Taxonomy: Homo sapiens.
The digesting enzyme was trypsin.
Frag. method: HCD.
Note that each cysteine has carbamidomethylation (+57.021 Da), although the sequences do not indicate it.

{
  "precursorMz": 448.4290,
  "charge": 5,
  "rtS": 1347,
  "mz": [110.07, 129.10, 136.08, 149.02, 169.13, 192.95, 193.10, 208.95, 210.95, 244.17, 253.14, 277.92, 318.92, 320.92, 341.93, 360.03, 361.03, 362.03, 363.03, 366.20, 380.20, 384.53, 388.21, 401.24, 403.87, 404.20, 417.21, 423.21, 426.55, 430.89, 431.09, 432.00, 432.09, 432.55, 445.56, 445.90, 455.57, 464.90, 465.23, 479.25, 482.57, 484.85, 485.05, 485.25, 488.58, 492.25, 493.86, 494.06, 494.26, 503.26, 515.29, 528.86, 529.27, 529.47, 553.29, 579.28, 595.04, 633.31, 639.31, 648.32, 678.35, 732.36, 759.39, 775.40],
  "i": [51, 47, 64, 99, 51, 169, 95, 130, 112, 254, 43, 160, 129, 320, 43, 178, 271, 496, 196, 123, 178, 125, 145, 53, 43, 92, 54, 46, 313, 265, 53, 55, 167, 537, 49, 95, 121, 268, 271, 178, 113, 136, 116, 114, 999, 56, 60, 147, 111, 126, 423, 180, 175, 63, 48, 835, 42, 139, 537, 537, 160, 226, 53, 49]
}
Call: PSRPPSHPSAHGSPAPVSTM(+15.99)PK
Estimated confidence: highly likely
Calculated monoisotopic mass: 2237.1011 Da
Precursor mass error: +3.3 ppm
Matched intensity: 51%
Bond coverage: 10 of 21
Organism: Homo sapiens
Precursor neutral mass: 2237.109 Da
Fragment annotation:
H immonium: 110.07
y1-H2O+: 129.10
y2+: 244.17
b7++: 380.20
b11+++: 384.53
y7++: 388.21
b13+++: 432.55
b14+++: 464.90
b14+++ 13C: 465.23
b15+++: 488.58
y4+: 492.25
y5-CH4SO+: 515.29
y5+: 579.28
y19+++: 633.31
b13-H2O++: 639.31
b13++: 648.32
y6+: 678.35
b15++: 732.36
b7+: 759.39
y7+: 775.40